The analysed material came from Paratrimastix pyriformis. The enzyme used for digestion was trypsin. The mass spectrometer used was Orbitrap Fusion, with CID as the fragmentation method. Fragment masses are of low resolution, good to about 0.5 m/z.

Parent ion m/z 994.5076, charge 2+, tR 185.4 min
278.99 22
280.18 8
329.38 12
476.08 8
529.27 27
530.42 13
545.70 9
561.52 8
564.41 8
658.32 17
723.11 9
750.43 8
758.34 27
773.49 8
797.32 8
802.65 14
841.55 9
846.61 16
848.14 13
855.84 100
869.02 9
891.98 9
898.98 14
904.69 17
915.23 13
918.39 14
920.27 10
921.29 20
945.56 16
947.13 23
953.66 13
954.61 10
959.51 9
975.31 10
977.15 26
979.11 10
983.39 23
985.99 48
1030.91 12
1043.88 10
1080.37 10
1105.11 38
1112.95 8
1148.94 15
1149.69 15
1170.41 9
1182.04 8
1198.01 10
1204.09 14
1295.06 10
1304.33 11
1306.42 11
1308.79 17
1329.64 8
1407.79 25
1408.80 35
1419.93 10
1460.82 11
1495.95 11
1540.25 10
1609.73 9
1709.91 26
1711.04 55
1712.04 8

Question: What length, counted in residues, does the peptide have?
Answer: It contains 15 residues.

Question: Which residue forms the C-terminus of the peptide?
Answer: Tyrosine [Y].

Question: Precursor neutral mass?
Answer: 1987.001 Da, from (m/z − 1.00728) × 2.

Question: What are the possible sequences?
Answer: [TMT6plex]-VSLPFFDIC[Carbamidomethyl]VSNTPY
Est. probability: 0.99

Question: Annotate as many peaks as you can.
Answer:
| m/z | ion |
|---|---|
| 278.99 | y2 |
| 329.38 | b1 |
| 529.27 | b3 |
| 530.42 | b3 isotope |
| 773.49 | b5 |
| 953.66 | y8 |
| 954.61 | y8 isotope |
| 985.99 | parent-H2O^2+ |
| 1308.79 | b9 |
| 1407.79 | b10 |
| 1709.91 | b13 |

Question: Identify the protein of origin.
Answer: rRNA adenine N(6)-methyltransferase (PAPYR_1682, A0ABQ8UT21), residues 106 to 120.

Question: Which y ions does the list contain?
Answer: y2 and y8.